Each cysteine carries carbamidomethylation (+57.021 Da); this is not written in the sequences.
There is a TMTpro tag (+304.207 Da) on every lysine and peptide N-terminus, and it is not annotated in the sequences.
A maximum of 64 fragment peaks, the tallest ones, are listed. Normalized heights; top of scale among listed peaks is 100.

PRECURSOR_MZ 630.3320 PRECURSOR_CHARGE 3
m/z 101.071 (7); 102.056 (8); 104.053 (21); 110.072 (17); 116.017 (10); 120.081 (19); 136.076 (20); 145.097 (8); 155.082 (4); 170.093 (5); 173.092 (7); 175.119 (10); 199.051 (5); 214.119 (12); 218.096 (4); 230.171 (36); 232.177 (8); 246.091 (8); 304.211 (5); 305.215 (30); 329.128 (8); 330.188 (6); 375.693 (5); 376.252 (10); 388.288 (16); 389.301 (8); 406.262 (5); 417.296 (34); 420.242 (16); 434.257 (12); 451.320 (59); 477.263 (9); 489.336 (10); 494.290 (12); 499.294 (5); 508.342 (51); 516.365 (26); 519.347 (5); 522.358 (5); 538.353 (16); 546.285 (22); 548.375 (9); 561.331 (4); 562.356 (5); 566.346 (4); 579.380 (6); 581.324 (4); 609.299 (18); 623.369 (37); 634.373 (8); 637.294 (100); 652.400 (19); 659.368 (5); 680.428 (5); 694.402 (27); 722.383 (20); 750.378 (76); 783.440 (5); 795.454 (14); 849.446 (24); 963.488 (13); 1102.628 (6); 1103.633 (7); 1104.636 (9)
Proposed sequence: N[+0.9840]GCIVNMTADGK (0.99)
Chemical formula: C66[13C]14H135N17[15N]4O26S2
Theoretical neutral mass: 1887.9680 Da
Precursor mass error: +3.3 ppm
Order taken from the database: none
Peaks accounted for:
m/z 101.071 (7) <?>; 102.056 (8) <?>; 104.053 (21) <imm M>; 110.072 (17) <?>; 116.017 (10) <?>; 120.081 (19) <?>; 136.076 (20) <?>; 145.097 (8) <internal TA-CO>; 155.082 (4) <internal TA-H2O>; 170.093 (5) <?>; 173.092 (7) <internal TA>; 175.119 (10) <?>; 199.051 (5) <?>; 214.119 (12) <internal VN>; 218.096 (4) <internal NM-CO>; 230.171 (36) <?>; 232.177 (8) <?>; 246.091 (8) <internal NM>; 304.211 (5) <?>; 305.215 (30) <whole tag>; 329.128 (8) <?>; 330.188 (6) <?>; 375.693 (5) <?>; 376.252 (10) <?>; 388.288 (16) <?>; 389.301 (8) <?>; 406.262 (5) <?>; 417.296 (34) <?>; 420.242 (16) <b1>; 434.257 (12) <?>; 451.320 (59) <y1>; 477.263 (9) <b2>; 489.336 (10) <?>; 494.290 (12) <?>; 499.294 (5) <?>; 508.342 (51) <y2>; 516.365 (26) <?>; 519.347 (5) <?>; 522.358 (5) <?>; 538.353 (16) <?>; 546.285 (22) <?>; 548.375 (9) <?>; 561.331 (4) <?>; 562.356 (5) <?>; 566.346 (4) <?>; 579.380 (6) <?>; 581.324 (4) <?>; 609.299 (18) <a3>; 623.369 (37) <y3>; 634.373 (8) <?>; 637.294 (100) <b3>; 652.400 (19) <?>; 659.368 (5) <?>; 680.428 (5) <?>; 694.402 (27) <y4>; 722.383 (20) <a4>; 750.378 (76) <b4>; 783.440 (5) <?>; 795.454 (14) <y5>; 849.446 (24) <b5>; 963.488 (13) <b6>; 1102.628 (6) <?>; 1103.633 (7) <?>; 1104.636 (9) <?>

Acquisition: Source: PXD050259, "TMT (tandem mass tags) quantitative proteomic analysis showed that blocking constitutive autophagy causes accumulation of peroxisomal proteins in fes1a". Sampled organism(s): Arabidopsis thaliana. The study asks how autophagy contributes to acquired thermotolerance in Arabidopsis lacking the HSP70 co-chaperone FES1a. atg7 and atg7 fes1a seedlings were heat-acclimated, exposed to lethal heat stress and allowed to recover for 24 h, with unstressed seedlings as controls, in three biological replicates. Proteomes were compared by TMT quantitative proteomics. Experimental condition: material: seedlings; medium: MS solid medium. Digest: trypsin. Precursors were fragmented using HCD; instrument: Q Exactive HF.